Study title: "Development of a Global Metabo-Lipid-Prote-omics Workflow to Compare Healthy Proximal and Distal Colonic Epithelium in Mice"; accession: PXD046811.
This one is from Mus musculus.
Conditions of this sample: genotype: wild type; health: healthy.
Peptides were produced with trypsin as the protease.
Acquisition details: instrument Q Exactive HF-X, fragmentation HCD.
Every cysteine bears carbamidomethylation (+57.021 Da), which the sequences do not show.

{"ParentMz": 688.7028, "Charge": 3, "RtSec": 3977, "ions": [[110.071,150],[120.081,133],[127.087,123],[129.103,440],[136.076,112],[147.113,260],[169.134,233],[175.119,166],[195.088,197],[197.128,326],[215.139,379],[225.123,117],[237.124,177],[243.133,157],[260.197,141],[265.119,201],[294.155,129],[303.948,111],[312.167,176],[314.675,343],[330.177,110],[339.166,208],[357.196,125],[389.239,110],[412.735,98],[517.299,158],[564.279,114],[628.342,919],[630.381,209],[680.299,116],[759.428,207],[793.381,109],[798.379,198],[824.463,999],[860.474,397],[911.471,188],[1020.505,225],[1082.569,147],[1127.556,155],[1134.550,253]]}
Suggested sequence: ASK[Carbamyl]PMKPAASDLPVPAEGVR
P(correct): 0.20
Runners-up: [Carbamyl]-ASKPMKPAASDLPVPAEGVR [0.15]
Marked peaks (best match): y1 175.119, y6 628.342, y6 2+ 314.675, y8 824.463, y8 2+ 412.735, b3 330.177, b11 1127.556, b11 2+ 564.279, b3-H2O 312.167, PMK internal 357.196